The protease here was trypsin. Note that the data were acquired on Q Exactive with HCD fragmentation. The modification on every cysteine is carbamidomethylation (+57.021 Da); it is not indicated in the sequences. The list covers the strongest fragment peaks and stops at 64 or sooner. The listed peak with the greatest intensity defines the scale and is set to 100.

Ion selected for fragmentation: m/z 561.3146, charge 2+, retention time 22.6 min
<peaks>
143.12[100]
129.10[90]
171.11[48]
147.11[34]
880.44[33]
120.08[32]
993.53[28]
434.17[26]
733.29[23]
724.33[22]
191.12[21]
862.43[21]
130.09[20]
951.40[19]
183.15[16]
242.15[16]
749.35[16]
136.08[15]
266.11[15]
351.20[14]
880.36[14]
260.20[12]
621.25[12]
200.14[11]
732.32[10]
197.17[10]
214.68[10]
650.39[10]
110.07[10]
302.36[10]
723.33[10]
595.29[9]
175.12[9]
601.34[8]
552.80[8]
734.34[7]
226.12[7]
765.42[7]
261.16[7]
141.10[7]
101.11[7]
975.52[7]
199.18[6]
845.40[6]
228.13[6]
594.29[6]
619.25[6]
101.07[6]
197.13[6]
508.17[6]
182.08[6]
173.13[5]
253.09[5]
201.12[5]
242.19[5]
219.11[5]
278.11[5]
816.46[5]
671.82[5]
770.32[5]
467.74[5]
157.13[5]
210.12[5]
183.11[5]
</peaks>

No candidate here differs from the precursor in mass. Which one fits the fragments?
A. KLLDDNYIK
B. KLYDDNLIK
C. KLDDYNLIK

Choice C (KLDDYNLIK). For the b and y ions, the match counts are 7 for A, 8 for B and 10 for C.

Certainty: confident
Assignments: 147.11 y1 +K, 260.20 y2 +I, 650.39 y5 +YNL, 765.42 y6 +D, 880.44 y7 +D, 993.53 y8 +L, 242.19 b2 +KL, 749.35 b6, 862.43 b7 +L, 975.52 b8 +I, 129.10 y1-H2O, 130.09 y1-NH3, 732.32 b6-NH3, 845.40 b7-NH3, 101.11 a1, 552.80 precursor-NH3^2, 508.17 internal DDYN, 136.08 immonium Y